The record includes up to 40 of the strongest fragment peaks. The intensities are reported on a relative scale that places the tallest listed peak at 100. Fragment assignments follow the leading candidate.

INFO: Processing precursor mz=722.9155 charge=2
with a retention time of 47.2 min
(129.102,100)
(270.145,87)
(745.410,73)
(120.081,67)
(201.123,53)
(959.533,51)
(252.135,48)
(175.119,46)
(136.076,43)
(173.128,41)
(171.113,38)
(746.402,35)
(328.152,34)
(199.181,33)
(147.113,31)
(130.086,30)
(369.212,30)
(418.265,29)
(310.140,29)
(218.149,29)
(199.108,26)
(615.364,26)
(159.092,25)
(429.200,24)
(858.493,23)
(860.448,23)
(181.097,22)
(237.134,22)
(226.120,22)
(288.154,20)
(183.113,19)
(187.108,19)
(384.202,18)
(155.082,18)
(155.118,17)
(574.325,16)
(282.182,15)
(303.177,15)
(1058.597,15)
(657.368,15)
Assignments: {"y(1)-18": 129.102, "y(1)-17": 130.086, "y(1)": 147.113, "b(2)": 187.108, "b(3)-18": 270.145, "b(3)": 288.154, "int(PTE-18)": 310.140, "int(PTE)": 328.152, "b(4)-18": 369.212, "y(4)": 418.265, "int(PTET)": 429.200, "y(7)": 745.410, "y(8)": 858.493, "y(9)": 959.533, "y(10)": 1058.597}
Proposed sequence: VSTVVTLPTETAVK (99%)
Elemental formula: C64H113N15O22 | Calculated mass: 1443.8185 Da | Cleavages seen: 8 of 13 | From protein: DUF1996 domain-containing protein (AFUA_5G02950, Q4WEG7) | Residues: 459-472 | Neutral mass: 1443.816 Da | Residues whose order the peaks leave open: V1-S2, P8-E10, T11-V13

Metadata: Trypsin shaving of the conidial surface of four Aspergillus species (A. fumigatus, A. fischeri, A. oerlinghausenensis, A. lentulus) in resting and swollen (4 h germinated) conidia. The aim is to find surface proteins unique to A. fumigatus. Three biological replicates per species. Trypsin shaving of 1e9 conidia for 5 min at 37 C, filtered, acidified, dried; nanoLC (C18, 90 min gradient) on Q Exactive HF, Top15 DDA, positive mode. Conditions of this sample: material: conidial surface peptides (trypsin shaving); medium: potato dextrose agar. Enzyme used for proteolysis: trypsin. MS instrument: Q Exactive HF.